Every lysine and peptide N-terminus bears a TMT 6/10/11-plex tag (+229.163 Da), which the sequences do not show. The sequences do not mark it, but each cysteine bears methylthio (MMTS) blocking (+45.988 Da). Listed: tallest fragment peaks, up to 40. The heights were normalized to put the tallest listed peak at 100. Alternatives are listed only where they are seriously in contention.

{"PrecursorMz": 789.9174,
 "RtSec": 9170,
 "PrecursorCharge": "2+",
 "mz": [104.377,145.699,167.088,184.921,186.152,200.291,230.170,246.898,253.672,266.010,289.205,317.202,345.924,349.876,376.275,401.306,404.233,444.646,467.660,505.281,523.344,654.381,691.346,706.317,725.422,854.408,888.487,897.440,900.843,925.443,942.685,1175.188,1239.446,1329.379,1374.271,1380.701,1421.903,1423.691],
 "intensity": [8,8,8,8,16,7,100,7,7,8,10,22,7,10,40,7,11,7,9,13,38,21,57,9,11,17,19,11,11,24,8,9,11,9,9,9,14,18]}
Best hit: SSTADYAMFK [99%]
Modified residues: only the fixed ones | Molecular formula: C65[13C]8H113N13[15N]2O21S | Monoisotopic mass: 1577.8165 Da | Explained intensity: 62% | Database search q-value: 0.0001 | Protein's organism: Oryctolagus cuniculus
What each peak is: tag ion = 230.170, a1 = 289.205, b1 = 317.202, y1 = 376.275, b2 = 404.233, b3 = 505.281, y2 = 523.344, y3 = 654.381, b5 = 691.346, y4 = 725.422, b6 = 854.408, y5 = 888.487, b7 = 925.443

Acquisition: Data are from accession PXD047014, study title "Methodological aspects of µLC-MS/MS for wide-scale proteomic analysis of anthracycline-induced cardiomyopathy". Species of origin: Oryctolagus cuniculus. Recorded for this sample: strain: New Zealand White; material: left ventricular myocardium; tmt channels: daunorubicin-treated and saline control, 3 animals each. Enzyme used for proteolysis: trypsin. Mass spectrometer: Q Exactive. Fragmentation method: HCD.